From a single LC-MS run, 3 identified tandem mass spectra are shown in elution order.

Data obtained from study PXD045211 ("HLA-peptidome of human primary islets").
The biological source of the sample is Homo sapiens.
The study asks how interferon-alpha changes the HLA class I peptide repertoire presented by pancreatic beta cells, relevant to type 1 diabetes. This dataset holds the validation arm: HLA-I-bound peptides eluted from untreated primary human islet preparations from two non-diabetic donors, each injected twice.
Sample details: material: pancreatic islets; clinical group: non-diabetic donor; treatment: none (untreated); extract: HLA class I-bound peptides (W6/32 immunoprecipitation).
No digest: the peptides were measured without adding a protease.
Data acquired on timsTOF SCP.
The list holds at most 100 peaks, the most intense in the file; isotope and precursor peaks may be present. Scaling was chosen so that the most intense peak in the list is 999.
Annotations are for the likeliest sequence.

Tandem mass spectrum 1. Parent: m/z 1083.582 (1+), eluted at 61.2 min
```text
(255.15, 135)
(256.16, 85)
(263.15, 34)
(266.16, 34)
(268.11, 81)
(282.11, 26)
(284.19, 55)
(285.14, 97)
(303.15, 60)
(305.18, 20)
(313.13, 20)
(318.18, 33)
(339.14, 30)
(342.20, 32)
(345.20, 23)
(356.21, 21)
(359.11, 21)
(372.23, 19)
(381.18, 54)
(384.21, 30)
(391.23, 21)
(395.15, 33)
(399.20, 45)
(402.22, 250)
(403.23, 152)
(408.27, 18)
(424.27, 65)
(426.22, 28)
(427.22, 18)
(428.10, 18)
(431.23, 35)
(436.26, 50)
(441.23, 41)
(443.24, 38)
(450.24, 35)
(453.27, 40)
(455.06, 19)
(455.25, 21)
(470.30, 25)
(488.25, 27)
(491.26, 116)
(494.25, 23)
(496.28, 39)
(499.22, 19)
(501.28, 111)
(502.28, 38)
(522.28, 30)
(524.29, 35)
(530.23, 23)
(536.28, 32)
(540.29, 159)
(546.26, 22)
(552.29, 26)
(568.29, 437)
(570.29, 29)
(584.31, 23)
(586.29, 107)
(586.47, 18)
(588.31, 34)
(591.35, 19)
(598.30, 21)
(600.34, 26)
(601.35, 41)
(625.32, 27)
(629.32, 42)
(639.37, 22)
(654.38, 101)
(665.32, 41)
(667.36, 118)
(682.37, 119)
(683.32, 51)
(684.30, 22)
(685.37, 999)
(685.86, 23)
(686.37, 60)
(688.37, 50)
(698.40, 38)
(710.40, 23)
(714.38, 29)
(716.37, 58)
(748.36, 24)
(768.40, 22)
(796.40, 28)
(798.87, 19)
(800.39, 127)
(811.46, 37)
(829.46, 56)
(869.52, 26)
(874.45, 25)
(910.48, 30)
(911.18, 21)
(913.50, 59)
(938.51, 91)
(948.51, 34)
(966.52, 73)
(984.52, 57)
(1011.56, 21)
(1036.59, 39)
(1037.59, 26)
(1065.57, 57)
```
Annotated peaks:
| m/z | ion |
|---|---|
| 255.15 | y2 +HV |
| 402.22 | y3 +F |
| 501.28 | y4 +V |
| 588.31 | y5 +S |
| 685.37 | y6 +P |
| 800.39 | y7 +D |
| 913.50 | y8 +L |
| 284.19 | b3 +GLL |
| 496.28 | b5 +DP |
| 682.37 | b7 +SV |
| 829.46 | b8 +F |
| 966.52 | b9 +H |
| 384.21 | y3-H2O |
| 570.29 | y5-H2O |
| 667.36 | y6-H2O |
| 811.46 | b8-H2O |
| 948.51 | b9-H2O |
| 654.38 | a7 |
| 938.51 | a9 |
| 1065.57 | precursor-H2O |
| 285.14 | internal FH |
| 342.20 | internal LLD |
| 431.23 | internal PSVF |
| 568.29 | internal PSVFH |
| 502.28 | y4 isotope |
| 686.37 | y6 isotope |
Peptide matches:
- GLLDPSVFHV	99%

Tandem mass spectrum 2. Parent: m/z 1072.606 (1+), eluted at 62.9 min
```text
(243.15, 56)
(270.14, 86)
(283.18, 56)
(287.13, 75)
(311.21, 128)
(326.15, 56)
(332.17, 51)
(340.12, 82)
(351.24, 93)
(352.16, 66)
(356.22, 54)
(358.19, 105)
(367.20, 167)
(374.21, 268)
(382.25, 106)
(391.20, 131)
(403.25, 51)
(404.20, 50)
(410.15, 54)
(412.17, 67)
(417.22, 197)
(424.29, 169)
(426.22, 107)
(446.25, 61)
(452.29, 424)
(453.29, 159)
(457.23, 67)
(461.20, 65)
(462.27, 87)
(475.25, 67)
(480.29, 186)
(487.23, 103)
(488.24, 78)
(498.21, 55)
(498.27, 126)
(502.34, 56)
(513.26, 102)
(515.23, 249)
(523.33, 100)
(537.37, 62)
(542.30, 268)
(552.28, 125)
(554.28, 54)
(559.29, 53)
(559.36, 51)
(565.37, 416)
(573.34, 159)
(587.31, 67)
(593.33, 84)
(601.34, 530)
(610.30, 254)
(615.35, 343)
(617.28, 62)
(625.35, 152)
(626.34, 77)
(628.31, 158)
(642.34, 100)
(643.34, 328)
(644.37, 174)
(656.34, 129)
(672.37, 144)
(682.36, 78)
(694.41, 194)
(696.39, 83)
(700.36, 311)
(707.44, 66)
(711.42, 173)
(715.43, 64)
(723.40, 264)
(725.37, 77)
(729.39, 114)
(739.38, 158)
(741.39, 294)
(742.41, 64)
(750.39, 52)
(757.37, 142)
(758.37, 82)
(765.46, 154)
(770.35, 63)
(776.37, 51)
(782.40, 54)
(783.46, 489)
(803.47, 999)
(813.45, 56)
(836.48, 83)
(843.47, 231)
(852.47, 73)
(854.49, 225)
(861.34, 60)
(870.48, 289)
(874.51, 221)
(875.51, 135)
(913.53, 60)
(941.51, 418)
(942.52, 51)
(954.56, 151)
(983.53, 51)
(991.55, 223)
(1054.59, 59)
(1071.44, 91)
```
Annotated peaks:
| m/z | ion |
|---|---|
| 593.33 | y6 |
| 803.47 | y8 +PL |
| 874.51 | y9 +A |
| 270.14 | b3 +TPA |
| 367.20 | b4 +P |
| 480.29 | b5 +L |
| 643.34 | b6 +Y |
| 700.36 | b7 +G |
| 757.37 | b8 +G |
| 870.48 | b9 +L |
| 941.51 | b10 +A |
| 462.27 | b5-H2O |
| 625.35 | b6-H2O |
| 682.36 | b7-H2O |
| 739.38 | b8-H2O |
| 852.47 | b9-H2O |
| 452.29 | a5 |
| 615.35 | a6 |
| 672.37 | a7 |
| 729.39 | a8 |
| 913.53 | a10 |
| 1054.59 | precursor-H2O |
| 374.21 | internal PLY |
| 391.20 | internal LYGG |
| 542.30 | internal PAPLY |
| 601.34 | internal PLYGGL |
| 453.29 | a5 isotope |
| 626.34 | b6-H2O isotope |
| 758.37 | b8 isotope |
| 875.51 | y9 isotope |
| 942.52 | b10 isotope |
Peptide matches:
- TPAPLYGGLAL	99%

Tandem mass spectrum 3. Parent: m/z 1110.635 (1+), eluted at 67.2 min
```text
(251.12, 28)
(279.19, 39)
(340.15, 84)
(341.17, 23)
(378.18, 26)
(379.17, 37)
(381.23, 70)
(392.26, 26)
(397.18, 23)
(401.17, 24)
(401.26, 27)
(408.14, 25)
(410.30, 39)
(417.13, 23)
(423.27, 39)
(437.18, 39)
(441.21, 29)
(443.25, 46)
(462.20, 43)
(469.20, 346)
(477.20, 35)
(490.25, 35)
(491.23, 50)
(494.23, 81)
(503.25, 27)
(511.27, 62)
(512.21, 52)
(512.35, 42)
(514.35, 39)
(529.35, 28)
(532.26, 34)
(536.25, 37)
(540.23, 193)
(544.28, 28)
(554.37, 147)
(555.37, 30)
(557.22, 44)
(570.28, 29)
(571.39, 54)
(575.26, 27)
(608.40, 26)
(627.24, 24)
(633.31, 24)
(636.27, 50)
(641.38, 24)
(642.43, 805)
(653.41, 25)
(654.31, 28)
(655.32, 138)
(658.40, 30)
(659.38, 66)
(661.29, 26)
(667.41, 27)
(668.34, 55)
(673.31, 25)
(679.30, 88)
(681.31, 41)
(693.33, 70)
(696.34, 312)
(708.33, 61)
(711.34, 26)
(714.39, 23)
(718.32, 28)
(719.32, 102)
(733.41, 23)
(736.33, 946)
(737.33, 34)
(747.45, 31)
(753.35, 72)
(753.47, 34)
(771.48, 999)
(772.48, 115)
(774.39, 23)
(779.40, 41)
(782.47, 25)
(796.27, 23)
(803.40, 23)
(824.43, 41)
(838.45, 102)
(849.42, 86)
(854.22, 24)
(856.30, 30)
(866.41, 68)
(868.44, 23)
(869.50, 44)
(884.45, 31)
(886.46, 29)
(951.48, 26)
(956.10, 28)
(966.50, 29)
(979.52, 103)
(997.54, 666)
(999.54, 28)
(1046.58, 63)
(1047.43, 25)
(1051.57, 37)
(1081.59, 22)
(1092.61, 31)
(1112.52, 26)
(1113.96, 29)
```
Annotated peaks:
| m/z | ion |
|---|---|
| 571.39 | y5 |
| 642.43 | y6 +A |
| 771.48 | y7 +E |
| 340.15 | b3 +(-17.03)-QLD |
| 469.20 | b4 +E |
| 540.23 | b5 +A |
| 696.34 | b6 +R |
| 753.35 | b7 +G |
| 979.52 | b9 +LL |
| 554.37 | y5-NH3 |
| 753.47 | y7-H2O |
| 679.30 | b6-NH3 |
| 736.33 | b7-NH3 |
| 849.42 | b8-NH3 |
| 668.34 | a6 |
| 1092.61 | precursor-H2O |
| 555.37 | y5-NH3 isotope |
| 737.33 | b7-NH3 isotope |
| 772.48 | y7 isotope |
Peptide matches:
- (-17.03)-QLDEARGLLL	99%